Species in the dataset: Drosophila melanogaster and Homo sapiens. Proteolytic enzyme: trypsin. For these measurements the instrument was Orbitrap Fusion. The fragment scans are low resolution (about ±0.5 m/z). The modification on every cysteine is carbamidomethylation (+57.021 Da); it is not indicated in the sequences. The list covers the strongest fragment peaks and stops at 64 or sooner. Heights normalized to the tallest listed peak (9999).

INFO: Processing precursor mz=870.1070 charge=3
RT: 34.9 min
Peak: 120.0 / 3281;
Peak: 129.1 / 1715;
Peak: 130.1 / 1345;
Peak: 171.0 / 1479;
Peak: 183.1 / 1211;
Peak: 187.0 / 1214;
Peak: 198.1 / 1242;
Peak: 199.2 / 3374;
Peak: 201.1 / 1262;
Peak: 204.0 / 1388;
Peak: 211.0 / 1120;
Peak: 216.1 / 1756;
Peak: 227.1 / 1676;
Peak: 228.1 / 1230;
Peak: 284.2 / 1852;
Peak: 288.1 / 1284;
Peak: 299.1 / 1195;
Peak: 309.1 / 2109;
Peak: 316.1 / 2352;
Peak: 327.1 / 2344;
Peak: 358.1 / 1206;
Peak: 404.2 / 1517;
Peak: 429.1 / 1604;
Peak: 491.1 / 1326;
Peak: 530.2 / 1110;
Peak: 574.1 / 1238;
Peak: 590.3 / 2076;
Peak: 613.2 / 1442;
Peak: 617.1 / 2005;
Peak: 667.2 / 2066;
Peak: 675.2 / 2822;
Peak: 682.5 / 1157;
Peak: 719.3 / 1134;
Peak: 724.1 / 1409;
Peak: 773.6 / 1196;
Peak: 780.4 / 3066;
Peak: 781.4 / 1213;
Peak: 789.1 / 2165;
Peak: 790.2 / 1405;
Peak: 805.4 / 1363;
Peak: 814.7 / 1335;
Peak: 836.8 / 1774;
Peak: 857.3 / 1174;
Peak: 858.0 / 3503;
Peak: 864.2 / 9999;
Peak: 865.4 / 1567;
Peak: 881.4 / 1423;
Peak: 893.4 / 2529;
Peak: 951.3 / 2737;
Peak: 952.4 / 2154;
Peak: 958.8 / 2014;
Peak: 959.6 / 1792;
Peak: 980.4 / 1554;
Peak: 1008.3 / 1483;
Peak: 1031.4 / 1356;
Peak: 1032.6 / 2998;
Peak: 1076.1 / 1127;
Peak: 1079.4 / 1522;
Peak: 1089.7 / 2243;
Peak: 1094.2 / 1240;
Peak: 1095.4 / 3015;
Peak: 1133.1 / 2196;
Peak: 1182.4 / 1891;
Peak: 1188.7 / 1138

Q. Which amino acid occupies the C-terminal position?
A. The residue is lysine (K).

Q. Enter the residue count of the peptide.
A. Residues: 23.

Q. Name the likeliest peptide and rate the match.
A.
1. QSQSNFMLIIITHDENFVSSLGK (near certain)

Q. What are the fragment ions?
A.
* 120.0 = Imm-F
* 129.1 = y1-H2O
* 187.0 = y2-NH3
* 198.1 = b2-H2O
* 199.2 = b2-NH3
* 204.0 = y2
* 216.1 = b2
* 316.1 = a3
* 327.1 = b3-NH3
* 404.2 = y4
* 491.1 = y5 or y9++
* 590.3 = y6
* 617.1 = y11++
* 667.2 = y12++
* 719.3 = y7-H2O
* 724.1 = y13++
* 780.4 = y14++
* 805.4 = b7-H2O
* 836.8 = y15++
* 864.2 = parent-H2O+++
* 893.4 = y16++
* 980.4 = y9
* 1031.4 = b9-H2O
* 1032.6 = y18++ or b9-NH3
* 1089.7 = y19++
* 1094.2 = b19-H2O++
* 1095.4 = y10
* 1133.1 = y20++

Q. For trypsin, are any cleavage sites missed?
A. No, none.

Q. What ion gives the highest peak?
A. The peak at m/z 864.2 is the ion parent-H2O+++, which here means the whole peptide after loss of water.